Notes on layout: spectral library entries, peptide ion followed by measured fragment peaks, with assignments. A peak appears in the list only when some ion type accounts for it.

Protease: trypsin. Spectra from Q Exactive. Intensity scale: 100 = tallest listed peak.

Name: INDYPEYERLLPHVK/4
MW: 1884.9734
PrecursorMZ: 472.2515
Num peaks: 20
129.102 70 y(1)-H2O
130.086 21 y(1)-NH3
136.076 100 Imm-Y
147.113 33 y(1)
200.139 27 a(2)
211.108 12 b(2)-NH3
228.134 21 b(2)
229.155 31 y(2)-NH3
246.181 34 y(2)
334.187 11 int PHV
343.161 25 b(3)
383.238 9 y(3)
393.141 10 int NDY
460.926 15 y(11)(3+)
480.293 35 y(4)
577.838 15 y(9)(2+)
633.353 9 y(10)-H2O(2+)
642.361 19 y(10)(2+)
690.885 35 y(11)(2+)
788.398 9 int PEYERL
Assignment confidence: near certain

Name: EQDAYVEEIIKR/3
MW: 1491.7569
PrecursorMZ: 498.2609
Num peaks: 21
136.076 100 Imm-Y
158.093 4 y(1)-NH3
175.119 45 y(1)
240.098 29 b(2)-H2O
241.080 5 b(2)-NH3
286.187 4 y(2)-NH3
350.135 11 int DAY
355.124 29 b(3)-H2O
358.162 6 int VEE
385.231 12 y(6)-H2O(2+)
394.240 5 y(6)(2+)
416.300 21 y(3)
426.162 4 b(4)-H2O
443.772 9 y(7)(2+)
525.304 5 y(8)(2+)
529.382 22 y(4)
658.425 32 y(5)
769.458 6 y(6)-H2O
787.467 64 y(6)
886.538 25 y(7)
1049.608 5 y(8)
Assignment confidence: near certain